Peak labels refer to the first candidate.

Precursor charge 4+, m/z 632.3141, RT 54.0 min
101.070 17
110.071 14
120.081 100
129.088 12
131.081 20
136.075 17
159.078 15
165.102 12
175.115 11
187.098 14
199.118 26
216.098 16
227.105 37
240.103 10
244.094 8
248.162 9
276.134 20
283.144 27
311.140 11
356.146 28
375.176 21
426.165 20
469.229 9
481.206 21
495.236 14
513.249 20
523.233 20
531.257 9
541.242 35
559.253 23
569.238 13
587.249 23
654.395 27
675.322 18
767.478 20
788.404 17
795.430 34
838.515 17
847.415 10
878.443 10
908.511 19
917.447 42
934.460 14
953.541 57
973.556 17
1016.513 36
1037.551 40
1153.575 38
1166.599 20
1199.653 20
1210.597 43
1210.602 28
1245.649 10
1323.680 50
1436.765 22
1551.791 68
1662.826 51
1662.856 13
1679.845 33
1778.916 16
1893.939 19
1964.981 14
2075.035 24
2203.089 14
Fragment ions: 675.322 (y5), 788.404 (y6 +L), 917.447 (y7 +E), 1016.513 (y8 +V), 1153.575 (y9 +H), 1210.597 (y10 +G), 1323.680 (y11 +I), 1436.765 (y12 +I), 1551.791 (y13 +D), 1679.845 (y14 +Q), 1778.916 (y15 +V), 1893.939 (y16 +D), 1964.981 (y17 +A), 159.078 (b2 +SA), 1662.826 (y14-NH3), 2075.035 (y18-H2O), 2203.089 (y19-H2O), 131.081 (a2), 216.098 (internal QD-CO), 244.094 (internal QD), 276.134 (internal FQ), 101.070 (imm. Q), 110.071 (imm. H), 120.081 (imm. F)
Top hit: SAFQQADVQDIIGHVELSEHFR
ID confidence: very high, 99%
Mods: none
Chemical formula: C111H168N32O36
Monoisotopic mass: 2525.2299 Da
Bond coverage: 14 of 21
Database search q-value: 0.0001

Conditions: Enzyme used for proteolysis: trypsin.